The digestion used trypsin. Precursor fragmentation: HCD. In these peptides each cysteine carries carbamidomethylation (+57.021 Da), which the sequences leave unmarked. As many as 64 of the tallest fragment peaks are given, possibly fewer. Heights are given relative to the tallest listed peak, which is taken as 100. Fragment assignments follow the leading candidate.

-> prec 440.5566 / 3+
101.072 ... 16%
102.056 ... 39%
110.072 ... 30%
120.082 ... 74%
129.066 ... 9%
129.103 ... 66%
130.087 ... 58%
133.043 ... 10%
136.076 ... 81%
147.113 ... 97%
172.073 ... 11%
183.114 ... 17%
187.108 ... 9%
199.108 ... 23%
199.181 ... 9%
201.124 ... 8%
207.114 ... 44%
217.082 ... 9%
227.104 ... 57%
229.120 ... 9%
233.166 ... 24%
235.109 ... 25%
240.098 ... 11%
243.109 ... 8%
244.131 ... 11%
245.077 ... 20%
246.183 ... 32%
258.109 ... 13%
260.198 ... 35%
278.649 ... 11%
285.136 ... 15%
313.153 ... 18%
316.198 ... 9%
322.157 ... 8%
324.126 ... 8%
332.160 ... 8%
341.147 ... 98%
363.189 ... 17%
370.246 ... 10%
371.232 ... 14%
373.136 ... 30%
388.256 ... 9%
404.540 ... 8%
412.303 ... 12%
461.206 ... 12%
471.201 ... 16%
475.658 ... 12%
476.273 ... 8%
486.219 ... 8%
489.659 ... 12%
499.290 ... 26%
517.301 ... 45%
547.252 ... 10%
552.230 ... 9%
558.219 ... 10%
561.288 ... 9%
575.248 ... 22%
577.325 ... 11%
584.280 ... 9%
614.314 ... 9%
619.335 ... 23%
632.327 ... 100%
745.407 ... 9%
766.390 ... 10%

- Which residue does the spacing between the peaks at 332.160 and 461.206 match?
  Observed difference: 129.046. Matching residue: glutamate (E). Residue mass: 129.043.

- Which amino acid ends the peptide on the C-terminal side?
  Lysine, i.e. K.

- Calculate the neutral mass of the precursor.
  With 1.00728 as the proton mass, (m/z − 1.00728) × 3 = 1318.648 Da.

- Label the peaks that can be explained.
  y1 147.113, y2 260.198, y3 388.256, y4 517.301, y5 632.327, y6 745.407, b2 235.109, b3 332.160, b4 461.206, b5 575.248, y1-H2O 129.103, y1-NH3 130.087, y3-H2O 370.246, y3-NH3 371.232, y4-H2O 499.290, y5-H2O 614.314, b5-NH3 558.219, a2 207.114, a5 547.252, internal PE-CO 199.108, internal LD-CO 201.124, internal DE-CO 217.082, internal PE 227.104, internal LD 229.120, internal EQ-H2O 240.098, internal DE 245.077, internal EQ 258.109, internal PEN 341.147, internal DEQ 373.136, internal LDEQ 486.219, immonium Q 101.072, immonium E 102.056, immonium Y 136.076

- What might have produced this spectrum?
  YAPENLDEQIK [0.99]

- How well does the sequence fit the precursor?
  The calculated m/z equals 440.5541; accordingly, the error equals +5.7 ppm.